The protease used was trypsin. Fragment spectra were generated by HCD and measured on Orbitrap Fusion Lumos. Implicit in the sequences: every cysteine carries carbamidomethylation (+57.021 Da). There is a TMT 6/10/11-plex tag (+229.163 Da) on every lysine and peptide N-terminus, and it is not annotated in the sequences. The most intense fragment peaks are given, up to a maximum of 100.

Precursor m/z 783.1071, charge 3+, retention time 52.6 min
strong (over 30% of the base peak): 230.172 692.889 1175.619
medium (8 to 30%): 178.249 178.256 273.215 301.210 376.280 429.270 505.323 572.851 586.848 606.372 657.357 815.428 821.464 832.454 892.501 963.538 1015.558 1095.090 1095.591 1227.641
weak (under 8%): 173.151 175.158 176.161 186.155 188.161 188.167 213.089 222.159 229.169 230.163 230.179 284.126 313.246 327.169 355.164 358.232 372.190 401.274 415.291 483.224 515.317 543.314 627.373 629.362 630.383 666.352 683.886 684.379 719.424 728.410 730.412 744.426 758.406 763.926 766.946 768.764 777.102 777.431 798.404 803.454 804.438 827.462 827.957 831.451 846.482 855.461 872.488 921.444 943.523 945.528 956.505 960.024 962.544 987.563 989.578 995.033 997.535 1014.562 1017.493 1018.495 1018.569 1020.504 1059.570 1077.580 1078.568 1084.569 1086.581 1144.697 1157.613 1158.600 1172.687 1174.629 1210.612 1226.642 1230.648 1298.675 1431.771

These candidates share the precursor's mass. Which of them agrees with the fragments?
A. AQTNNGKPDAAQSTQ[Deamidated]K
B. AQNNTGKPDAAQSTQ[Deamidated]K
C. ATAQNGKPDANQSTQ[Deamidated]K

B, namely AQNNTGKPDAAQSTQ[Deamidated]K. Totals of matched b and y ions: 20 for A, 22 for B and 7 for C.

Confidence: 0.99
Explained peaks: y1 at 376.28, y2 at 505.32, y3 at 606.37, y5 at 821.46, y6 at 892.50, y7 at 963.54, y8 at 1078.57, y9 at 1175.62, y10++ at 766.95, y14++ at 960.02, b1 at 301.21, b2 at 429.27, b3 at 543.31, b4 at 657.36, b5 at 758.41, b6 at 815.43, b7 at 1172.69, b7++ at 586.85, b9++ at 692.89, b10++ at 728.41, b11++ at 763.93, b12++ at 827.96, y5-H2O at 803.45, y5-NH3 at 804.44, y7-H2O at 945.53, y9-H2O at 1157.61, y9-NH3 at 1158.60, b6-NH3 at 798.40, b9-H2O++ at 683.89, b9-NH3++ at 684.38, a1 at 273.22, a2 at 401.27, a3 at 515.32, a4 at 629.36, a5 at 730.41, a7 at 1144.70, precursor-H2O+++ at 777.10, precursor-NH3+++ at 777.43, internal PD at 213.09, internal PDA at 284.13, internal PDAA at 355.16, internal GK at 415.29, internal PDAAQ at 483.22, internal GKPD at 627.37, internal NTGK at 630.38, cleaved tag at 230.17